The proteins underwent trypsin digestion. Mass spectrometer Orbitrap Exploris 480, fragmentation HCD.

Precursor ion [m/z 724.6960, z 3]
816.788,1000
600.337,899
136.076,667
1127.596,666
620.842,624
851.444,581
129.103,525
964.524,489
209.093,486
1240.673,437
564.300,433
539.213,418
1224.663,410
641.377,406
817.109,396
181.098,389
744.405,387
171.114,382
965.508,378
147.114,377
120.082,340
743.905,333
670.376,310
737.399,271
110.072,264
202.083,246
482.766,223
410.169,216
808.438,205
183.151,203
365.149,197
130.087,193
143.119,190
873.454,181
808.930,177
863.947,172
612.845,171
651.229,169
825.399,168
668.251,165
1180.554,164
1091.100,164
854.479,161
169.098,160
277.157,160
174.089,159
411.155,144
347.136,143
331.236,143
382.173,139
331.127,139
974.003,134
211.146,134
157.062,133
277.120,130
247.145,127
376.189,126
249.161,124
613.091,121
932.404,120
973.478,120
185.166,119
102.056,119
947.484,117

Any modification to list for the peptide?
No reportable modification.

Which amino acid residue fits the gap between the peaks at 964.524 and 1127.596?
The residue mass of tyrosine (Y) is 163.063, which matches the gap of 163.072.

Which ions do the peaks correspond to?
y1	147.114
y3	331.236
y6	600.337
y7	737.399
y8	851.444
y9	964.524
y9++	482.766
y10	1127.596
y10++	564.300
y11	1240.673
y11++	620.842
y12++	670.376
y13++	743.905
y14++	808.438
y17++	973.478
b8	932.404
y1-H2O	129.103
y1-NH3	130.087
y15-H2O++	863.947
b2-H2O	209.093
b4-H2O	410.169
b4-NH3	411.155
b5-H2O	539.213
b6-H2O	668.251
a1	102.056
int SN-CO	174.089
int SN	202.083
int FV	247.145
int LY-CO	249.161
int EF	277.120
int LY	277.157
int SNE	331.127
int EFV	376.189
Imm-H	110.072
Imm-F	120.082
Imm-Y	136.076
y13++ M+1	744.405

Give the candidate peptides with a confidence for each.
EPSNEEFVLYLNHPGDALK, 99%

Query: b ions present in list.
b8.

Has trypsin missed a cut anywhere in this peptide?
Count: 0.

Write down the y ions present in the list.
y1, y3, y6, y7, y8, y9, y10, y11, y12, y13, y14 and y17.

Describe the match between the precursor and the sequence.
The calculated m/z is 724.6918, so the error is +5.8 ppm.